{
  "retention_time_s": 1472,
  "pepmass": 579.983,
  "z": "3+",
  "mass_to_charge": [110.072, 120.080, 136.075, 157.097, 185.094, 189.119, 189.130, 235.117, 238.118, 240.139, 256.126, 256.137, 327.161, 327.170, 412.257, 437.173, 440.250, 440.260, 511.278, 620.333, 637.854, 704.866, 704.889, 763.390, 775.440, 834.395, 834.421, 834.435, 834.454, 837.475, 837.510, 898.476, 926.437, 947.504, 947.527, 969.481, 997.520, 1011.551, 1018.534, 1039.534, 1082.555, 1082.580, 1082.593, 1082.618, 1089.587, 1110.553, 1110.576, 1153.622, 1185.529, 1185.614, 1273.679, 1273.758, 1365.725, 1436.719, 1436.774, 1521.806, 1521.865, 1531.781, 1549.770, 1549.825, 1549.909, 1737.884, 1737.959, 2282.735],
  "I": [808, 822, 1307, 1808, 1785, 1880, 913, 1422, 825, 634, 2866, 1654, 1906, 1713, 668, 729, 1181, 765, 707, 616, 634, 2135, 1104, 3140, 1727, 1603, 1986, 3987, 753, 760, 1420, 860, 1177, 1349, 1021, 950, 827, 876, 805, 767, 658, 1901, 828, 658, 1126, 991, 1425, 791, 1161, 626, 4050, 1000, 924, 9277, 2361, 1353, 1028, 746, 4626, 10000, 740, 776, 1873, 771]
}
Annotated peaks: b15 1549.83, b14 1436.72, b13 1273.68, b3 256.13, y2 189.12, prec 1737.96, a2 157.10, b2 185.09, b15++ 775.44, b4 327.17, int PH 235.12, b9 837.51, Y immonium 136.08, b5 440.25, b3-H2O 238.12, H immonium 110.07, y10-NH3 1153.62, y9-H2O 1039.53, b15-H2O 1531.78, b6 511.28, a5 412.26, int PAA 240.14
Top hit: SPAALAGLRPHSDYIIG
How sure: 0.99
Mods: none; Explained intensity: 47%; Bond coverage: 9 of 16; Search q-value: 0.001; Protein: Golgi reassembly-stacking protein 2 (GORASP2, Q9H8Y8); Residues: 122-138; Measured neutral mass: 1736.927 Da; Stretches of unproven order: S1-P2, G7-R9, P10-D13, I16-G17

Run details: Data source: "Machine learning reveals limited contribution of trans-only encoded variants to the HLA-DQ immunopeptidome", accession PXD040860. The sample was prepared from Homo sapiens. The peptides under study were measured in the absence of a protease digestion step. Instrument: TripleTOF 5600.